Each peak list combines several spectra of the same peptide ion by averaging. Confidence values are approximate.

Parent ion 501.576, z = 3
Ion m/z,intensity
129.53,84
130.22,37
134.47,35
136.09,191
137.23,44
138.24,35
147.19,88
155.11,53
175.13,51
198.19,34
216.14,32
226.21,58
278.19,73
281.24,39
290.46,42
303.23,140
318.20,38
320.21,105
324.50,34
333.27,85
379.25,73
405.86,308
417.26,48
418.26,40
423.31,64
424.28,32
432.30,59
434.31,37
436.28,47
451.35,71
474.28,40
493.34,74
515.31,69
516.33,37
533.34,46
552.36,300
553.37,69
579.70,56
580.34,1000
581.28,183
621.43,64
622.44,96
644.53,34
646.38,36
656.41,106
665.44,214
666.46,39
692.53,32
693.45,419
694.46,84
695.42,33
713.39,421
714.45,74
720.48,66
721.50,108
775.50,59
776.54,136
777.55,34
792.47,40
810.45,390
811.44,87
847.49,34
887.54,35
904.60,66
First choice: YRMELPGYNTMK
Estimated confidence: secure
Modified residues: none | Elemental formula: C66H103N17O19S2 | Calculated monoisotopic mass: 1501.7058 Da | Share of listed intensity explained: 69% | Order not fixed by the main ion series: Y1-R2
Interpreted peaks: b4 (580.34), y6 (713.39), b5 (693.45), y7 (810.45), y7^2 (405.86), a4 (552.36), a5 (665.44), immonium Y (136.09), b4 13C (581.28), b2-NH3 (303.23), y5 (656.41), b2 (320.21), y1 (147.19), y7 13C (811.44), b5 13C (694.46), y4 (493.34), y6 13C (714.45), y2 (278.19), y3 (379.25), b3 (451.35), a3 (423.31), b3^2 (226.21), y7-H2O (792.47), b7 (847.49)

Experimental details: The sample material stems from Zea mays. The data were collected using HCD fragmentation. The fragment scans are low resolution (about ±0.5 m/z).